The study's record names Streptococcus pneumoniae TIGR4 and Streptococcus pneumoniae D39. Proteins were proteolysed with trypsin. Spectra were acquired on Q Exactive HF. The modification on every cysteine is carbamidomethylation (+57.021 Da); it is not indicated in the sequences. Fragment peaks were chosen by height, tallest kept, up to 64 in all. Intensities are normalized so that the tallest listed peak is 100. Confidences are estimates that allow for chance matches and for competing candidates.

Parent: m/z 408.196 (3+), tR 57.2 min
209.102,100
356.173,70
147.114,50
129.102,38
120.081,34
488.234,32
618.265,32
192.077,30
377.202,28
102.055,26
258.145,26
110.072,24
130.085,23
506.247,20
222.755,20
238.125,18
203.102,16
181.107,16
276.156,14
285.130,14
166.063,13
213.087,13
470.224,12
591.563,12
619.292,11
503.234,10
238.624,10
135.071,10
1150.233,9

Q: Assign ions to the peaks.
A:
209.10  b2
356.17  b3
147.11  y1
129.10  y1-18
120.08  imm(F)
488.23  y4-18
618.27  b5
377.20  y3
102.06  imm(E)
258.15  y2-18
110.07  imm(H)
130.09  y1-17
506.25  y4
181.11  a2
276.16  y2
503.23  b4

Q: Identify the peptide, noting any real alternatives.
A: AHFFDVETEK
Probability: 99%
Alternatives: none

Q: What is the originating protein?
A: Sugar ABC transporter, ATP-binding protein (SPD_1409, A0A0H2ZMS4, Streptococcus pneumoniae), residues 364 to 373.

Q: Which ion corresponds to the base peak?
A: m/z 209.102 is labelled b2, which refers to the first 2 residues (AH), charge 1+.